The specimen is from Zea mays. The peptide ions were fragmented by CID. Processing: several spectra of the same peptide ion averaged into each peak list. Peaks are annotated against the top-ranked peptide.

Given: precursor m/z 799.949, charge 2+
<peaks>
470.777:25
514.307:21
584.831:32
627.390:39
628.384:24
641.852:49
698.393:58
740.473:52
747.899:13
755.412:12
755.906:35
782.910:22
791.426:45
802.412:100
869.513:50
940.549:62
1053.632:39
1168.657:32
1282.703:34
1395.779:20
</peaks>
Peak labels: 514.307 = b4, 627.390 = b5, 740.473 = b6, 869.513 = b7, 940.549 = b8, 470.777 = b8++, 1053.632 = b9, 1168.657 = b10, 584.831 = b10++, 1282.703 = b11, 641.852 = b11++, 1395.779 = b12, 698.393 = b12++, 755.412 = b13++, 791.426 = precursor-NH3++, 628.384 = b5 M+1
Peptide call: FRPILLEALDNLNA - 99%
PTMs: none
Formula: C73H119N19O21
Bond coverage: 10 of 13
Order taken from the database: F1-I4